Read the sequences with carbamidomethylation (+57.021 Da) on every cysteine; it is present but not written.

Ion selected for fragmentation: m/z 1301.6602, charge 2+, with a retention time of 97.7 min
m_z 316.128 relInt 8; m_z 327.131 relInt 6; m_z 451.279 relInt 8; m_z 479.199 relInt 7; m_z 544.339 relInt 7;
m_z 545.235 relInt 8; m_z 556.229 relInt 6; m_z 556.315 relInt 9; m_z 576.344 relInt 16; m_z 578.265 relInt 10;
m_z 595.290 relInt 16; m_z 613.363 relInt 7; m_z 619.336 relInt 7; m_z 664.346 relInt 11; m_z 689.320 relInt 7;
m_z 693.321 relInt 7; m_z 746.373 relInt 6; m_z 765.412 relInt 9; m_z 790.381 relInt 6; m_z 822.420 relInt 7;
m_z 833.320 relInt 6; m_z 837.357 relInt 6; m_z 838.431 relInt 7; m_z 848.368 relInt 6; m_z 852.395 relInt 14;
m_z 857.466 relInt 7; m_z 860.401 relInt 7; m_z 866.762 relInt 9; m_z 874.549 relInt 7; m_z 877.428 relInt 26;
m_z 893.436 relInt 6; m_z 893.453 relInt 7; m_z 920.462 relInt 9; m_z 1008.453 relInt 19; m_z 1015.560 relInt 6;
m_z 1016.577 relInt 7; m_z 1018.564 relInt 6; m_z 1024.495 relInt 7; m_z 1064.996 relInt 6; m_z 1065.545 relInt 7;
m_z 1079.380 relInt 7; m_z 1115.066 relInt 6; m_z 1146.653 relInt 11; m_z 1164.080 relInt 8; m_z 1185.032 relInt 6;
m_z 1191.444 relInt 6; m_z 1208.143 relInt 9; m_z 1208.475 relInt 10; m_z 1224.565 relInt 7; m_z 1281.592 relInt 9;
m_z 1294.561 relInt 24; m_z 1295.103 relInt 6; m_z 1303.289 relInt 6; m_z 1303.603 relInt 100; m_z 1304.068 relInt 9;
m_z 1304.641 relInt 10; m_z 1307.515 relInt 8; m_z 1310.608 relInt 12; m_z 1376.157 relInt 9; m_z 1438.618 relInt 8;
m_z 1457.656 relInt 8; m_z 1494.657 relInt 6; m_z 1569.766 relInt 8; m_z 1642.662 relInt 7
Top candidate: LYSIVDQTLLFSQIEQEDFWK
Assignment confidence: fairly high, 90%
Modifications: none
Chemical formula: C122H180N26O37
Theoretical neutral mass: 2601.3003 Da
Precursor mass error: +2.1 ppm
Explained intensity: 13%
Cleavages seen: 5 of 20
Observed mass: 2601.306 Da
Order not shown by the fragments: L1-V5, D6-L9, F11-E15, Q16-E17, D18-K21
Peak labels: 595.29 is y4 | 852.40 is y6 | 1569.77 is y12 | 576.34 is b5 | 1146.65 is b10 | 578.27 is y4-NH3 | 1015.56 is b9-H2O

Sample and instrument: Origin (species): Adineta vaga. Experimental condition: material: whole animal soluble protein extract. Digestion enzyme: trypsin. Data acquired on timsTOF Pro.